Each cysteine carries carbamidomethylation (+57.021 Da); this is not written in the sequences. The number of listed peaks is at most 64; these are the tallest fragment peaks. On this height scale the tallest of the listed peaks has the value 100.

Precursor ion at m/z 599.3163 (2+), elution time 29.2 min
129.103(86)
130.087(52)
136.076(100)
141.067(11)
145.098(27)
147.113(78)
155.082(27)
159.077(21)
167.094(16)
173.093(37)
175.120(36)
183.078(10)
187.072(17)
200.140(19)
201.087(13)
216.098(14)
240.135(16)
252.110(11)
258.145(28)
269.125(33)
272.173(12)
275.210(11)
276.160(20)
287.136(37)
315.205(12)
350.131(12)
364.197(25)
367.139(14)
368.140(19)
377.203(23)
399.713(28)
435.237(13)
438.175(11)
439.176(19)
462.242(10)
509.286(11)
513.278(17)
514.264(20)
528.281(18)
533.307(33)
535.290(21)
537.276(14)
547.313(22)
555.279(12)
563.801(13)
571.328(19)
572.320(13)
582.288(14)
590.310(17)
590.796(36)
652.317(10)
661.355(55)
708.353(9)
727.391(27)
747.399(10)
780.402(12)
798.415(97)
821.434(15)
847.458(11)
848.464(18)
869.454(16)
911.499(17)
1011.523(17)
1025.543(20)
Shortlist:
1. ATNLHNGLTEK, probability 0.99
Mods: none
Chemical formula: C50H84N16O18
Calculated mass: 1196.6149 Da
Backbone bonds with an ion: 10 of 10
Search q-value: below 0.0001
Neutral mass: 1196.618 Da
Residues the ladder does not order: none
Annotated peaks: 798.415: y7, 129.103: y1-H2O, 147.113: y1, 661.355: y6, 130.087: y1-NH3, 287.136: b3, 173.093: b2, 590.796: precursor-NH3(2+), 269.125: b3-H2O, 399.713: y7(2+), 258.145: y2-H2O, 145.098: a2, 155.082: b2-H2O, 377.203: y3, 547.313: y5, 1025.543: y9, 276.160: y2, 513.278: y9(2+), 911.499: y8, 590.310: precursor-H2O(2+), 821.434: b8, 537.276: b5, 216.098: TN internal, 563.801: y10(2+), 780.402: y7-H2O, 555.279: y10-NH3(2+), 252.110: HN internal, 509.286: a5, 708.353: b7

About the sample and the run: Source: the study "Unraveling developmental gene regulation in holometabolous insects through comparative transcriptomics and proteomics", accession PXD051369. This sample is of Bombyx mori origin. Recorded for this sample: material: whole animal; time: pupa, day 3 post-pupation; stage: pupa. Cleavage enzyme: trypsin. Recorded with HCD fragmentation (instrument: Orbitrap Exploris 480).